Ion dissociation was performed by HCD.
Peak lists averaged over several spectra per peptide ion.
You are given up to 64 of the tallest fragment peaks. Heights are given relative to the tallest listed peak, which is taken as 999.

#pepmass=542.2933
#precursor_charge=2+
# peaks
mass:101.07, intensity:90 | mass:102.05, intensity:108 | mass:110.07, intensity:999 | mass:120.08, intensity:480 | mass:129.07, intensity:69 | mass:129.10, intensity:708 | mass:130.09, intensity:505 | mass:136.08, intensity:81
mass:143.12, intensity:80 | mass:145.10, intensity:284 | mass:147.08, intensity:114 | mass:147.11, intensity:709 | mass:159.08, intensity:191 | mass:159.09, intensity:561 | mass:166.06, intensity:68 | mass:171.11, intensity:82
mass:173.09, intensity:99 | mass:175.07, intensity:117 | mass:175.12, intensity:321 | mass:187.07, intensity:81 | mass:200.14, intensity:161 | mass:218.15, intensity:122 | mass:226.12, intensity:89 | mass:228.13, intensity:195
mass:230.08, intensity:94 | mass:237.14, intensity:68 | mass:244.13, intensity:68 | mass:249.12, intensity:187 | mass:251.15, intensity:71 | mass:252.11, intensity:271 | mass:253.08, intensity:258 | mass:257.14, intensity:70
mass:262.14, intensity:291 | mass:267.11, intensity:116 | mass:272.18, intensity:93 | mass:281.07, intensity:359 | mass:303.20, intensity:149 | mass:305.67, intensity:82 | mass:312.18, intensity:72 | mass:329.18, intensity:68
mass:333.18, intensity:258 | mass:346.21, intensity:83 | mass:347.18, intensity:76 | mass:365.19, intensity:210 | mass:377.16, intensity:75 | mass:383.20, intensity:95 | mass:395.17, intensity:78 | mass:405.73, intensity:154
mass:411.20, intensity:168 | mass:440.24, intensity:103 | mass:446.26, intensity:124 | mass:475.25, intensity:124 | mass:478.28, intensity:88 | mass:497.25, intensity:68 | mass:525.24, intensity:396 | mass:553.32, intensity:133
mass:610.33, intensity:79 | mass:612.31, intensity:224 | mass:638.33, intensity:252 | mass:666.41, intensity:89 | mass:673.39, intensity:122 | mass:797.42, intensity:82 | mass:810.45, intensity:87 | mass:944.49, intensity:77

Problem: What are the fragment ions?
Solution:
imm. H: 110.07
y1-H2O: 129.10
y1-NH3: 130.09
a2: 147.08
y1: 147.11
b2: 175.07
y2-H2O: 244.13
y2: 262.14
y3: 333.18
internal HNI: 365.19
a4: 383.20
y7++: 405.73
b4: 411.20
y4: 446.26
internal HNII: 478.28
a5: 497.25
b5: 525.24
a6: 610.33
b6: 638.33
y6: 673.39
y7: 810.45

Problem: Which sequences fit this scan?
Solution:
1. SSVHNIIADK	0.99

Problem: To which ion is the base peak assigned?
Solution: That's imm. H at m/z 110.07, in other words the immonium ion of histidine.

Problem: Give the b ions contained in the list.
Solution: b2, b4, b5 and b6.